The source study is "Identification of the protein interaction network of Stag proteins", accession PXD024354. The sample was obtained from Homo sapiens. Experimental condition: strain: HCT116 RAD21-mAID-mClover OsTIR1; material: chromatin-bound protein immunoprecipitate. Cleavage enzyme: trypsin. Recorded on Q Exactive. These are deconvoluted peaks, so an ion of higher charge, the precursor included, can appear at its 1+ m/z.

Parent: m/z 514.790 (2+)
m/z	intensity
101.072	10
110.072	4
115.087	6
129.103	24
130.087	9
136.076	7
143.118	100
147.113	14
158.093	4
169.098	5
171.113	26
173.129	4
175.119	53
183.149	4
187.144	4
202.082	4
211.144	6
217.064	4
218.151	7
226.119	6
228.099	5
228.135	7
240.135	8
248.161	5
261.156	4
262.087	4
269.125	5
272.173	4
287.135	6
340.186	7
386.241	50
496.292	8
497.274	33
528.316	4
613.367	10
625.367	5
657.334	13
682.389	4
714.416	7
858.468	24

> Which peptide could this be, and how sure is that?
1. GIGSTVQPAAK: high

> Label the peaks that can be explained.
mz,ion
101.072,Q immonium
129.103,y1-18
130.087,y1-17
143.118,a2
147.113,y1
169.098,int PA
171.113,b2
218.151,y2
226.119,int QP
228.135,b3
240.135,int PAA
386.241,y4
497.274,b6-18
613.367,y6
714.416,y7
858.468,y9

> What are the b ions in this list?
b2 and b3.

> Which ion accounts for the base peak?
At m/z 143.118 the ion is a2, which denotes the first 2 residues (GI), charge 1+, minus CO.

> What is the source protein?
BRCA2-interacting transcriptional repressor EMSY (EMSY, Q7Z589), residues 640 to 650.

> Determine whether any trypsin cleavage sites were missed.
Missed cleavages: none.